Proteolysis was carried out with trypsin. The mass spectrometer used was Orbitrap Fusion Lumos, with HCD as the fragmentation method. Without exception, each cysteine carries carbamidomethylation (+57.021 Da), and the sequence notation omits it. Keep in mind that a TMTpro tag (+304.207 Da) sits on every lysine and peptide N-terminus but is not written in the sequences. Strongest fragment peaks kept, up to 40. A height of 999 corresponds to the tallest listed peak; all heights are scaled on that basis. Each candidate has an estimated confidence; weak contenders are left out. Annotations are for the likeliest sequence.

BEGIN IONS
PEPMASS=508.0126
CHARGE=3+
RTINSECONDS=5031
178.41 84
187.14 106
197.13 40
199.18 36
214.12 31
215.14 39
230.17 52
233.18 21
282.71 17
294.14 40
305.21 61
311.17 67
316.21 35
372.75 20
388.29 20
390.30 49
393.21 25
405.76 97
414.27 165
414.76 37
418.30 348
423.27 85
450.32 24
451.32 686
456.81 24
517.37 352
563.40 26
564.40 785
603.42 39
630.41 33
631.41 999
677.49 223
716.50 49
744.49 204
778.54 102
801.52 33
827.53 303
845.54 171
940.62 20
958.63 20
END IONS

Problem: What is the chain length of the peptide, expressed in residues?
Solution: 8 residues.

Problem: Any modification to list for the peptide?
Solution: No, there is none to report.

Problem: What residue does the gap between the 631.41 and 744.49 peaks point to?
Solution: The spacing comes out at 113.08. That corresponds to leucine or isoleucine (L/I), residue mass 113.08.

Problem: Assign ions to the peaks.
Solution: internal IT-28 = 187.14, internal IT-18 = 197.13, internal VN = 214.12, internal IT = 215.14, y2^2 = 282.71, tag ion = 305.21, a1 = 390.30, b1 = 418.30, y1 = 451.32, b2 = 517.37, y2 = 564.40, a3 = 603.42, b3 = 631.41, y3 = 677.49, a4 = 716.50, b4 = 744.49, y4 = 778.54, b5-18 = 827.53, b5 = 845.54, b6-18 = 940.62, b6 = 958.63

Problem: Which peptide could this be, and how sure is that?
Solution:
  LVNITIIK (highly likely)
  IVNITILK (less likely)
I/L variants: identical fragment masses.

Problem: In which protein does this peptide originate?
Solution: Integrin beta-4 (ITGB4, P16144), residues 978 to 985 (shared; other genes: 1).

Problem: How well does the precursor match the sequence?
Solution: The deviation from the calculated m/z of 508.0123 is +0.6 ppm.

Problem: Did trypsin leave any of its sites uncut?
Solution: No missed cleavages.

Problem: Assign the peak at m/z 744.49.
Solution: m/z 744.49 is labelled b4, which refers to the first 4 residues (LVNI), charge 1+.